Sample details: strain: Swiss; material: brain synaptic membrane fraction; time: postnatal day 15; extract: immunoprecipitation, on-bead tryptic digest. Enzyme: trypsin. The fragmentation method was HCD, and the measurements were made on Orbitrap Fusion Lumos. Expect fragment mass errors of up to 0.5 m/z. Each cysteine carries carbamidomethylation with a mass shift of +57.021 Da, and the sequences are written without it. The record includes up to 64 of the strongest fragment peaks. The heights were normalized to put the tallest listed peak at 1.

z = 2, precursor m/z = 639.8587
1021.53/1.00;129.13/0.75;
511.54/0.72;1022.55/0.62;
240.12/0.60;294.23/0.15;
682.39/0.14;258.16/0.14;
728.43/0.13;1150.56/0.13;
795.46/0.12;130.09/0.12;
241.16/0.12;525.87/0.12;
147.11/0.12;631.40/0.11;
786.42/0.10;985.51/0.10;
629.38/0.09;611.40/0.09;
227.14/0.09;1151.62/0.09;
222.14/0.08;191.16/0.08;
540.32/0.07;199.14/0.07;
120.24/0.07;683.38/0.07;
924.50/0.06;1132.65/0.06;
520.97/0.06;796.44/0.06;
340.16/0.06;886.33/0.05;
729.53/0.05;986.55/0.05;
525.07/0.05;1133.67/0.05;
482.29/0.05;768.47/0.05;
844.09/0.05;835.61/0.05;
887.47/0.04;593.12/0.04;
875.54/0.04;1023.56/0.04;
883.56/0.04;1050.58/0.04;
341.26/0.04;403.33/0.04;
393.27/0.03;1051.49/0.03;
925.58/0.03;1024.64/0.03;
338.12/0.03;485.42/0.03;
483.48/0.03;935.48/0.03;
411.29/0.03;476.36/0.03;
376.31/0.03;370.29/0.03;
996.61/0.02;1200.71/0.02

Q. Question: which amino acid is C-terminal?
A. Lysine, written K.

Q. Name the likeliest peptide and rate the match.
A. KEPELAAFVFK, probability 99%

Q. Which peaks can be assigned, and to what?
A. 129.13 -> y1-H2O, 147.11 -> y1, 240.12 -> b2-H2O, 258.16 -> b2, 294.23 -> y2, 338.12 -> b3-NH3, 376.31 -> y3-NH3, 393.27 -> y3, 511.54 -> y9²⁺, 540.32 -> y4, 611.40 -> y5, 682.39 -> y6, 683.38 -> y6 iso1, 795.46 -> y7, 796.44 -> y7 iso1, 886.33 -> b8, 924.50 -> y8, 925.58 -> y8 iso1, 985.51 -> b9, 986.55 -> b9 iso1, 1021.53 -> y9, 1022.55 -> y9 iso1, 1150.56 -> y10, 1151.62 -> y10 iso1

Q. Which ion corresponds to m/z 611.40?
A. The signal at m/z 611.40 is annotated y5: the last 5 residues (AFVFK), charge 1+.

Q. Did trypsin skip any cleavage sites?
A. Yes; the enzyme missed 1, after K1.